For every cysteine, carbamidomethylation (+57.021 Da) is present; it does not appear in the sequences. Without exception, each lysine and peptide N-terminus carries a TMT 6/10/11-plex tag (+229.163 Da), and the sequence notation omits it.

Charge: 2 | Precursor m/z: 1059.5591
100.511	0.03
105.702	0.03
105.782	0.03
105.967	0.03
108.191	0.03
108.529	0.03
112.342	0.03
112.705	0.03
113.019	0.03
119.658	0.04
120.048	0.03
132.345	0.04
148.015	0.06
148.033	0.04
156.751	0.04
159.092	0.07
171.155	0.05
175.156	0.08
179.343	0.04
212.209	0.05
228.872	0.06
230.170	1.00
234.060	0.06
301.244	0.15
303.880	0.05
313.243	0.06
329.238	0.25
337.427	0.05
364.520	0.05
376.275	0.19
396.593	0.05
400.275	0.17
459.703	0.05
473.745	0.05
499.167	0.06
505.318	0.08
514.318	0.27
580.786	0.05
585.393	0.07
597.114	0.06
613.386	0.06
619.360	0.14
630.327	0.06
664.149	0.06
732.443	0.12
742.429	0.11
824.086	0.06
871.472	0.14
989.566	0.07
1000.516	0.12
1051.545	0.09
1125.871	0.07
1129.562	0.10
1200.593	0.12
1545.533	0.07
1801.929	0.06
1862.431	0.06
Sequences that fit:
1. VANVEEEEAWINEK | 99%
PTMs: only the fixed ones | Molecular formula: C88[13C]8H150N20[15N]2O31 | Theoretical neutral mass: 2117.1046 Da | Backbone bonds with an ion: 13 of 13 | Neutral mass: 2117.104 Da | Peptide ends: one end was not made by the enzyme | Residues whose order the peaks leave open: none
Peak identities:
159.092 immonium W
230.170 cleaved tag
301.244 a1
329.238 b1
376.275 y1
400.275 b2
505.318 y2
514.318 b3
585.393 a4
613.386 b4
619.360 y3
732.443 y4
742.429 b5
871.472 b6
989.566 y6
1000.516 b7
1129.562 b8
1200.593 b9

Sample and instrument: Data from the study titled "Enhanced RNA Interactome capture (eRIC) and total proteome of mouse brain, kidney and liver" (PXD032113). Species sampled: Mus musculus. Sample conditions: strain: C57BL/6J; genotype: wild type. The peptides come from proteins digested with trypsin. Source instrument: Orbitrap Fusion Lumos.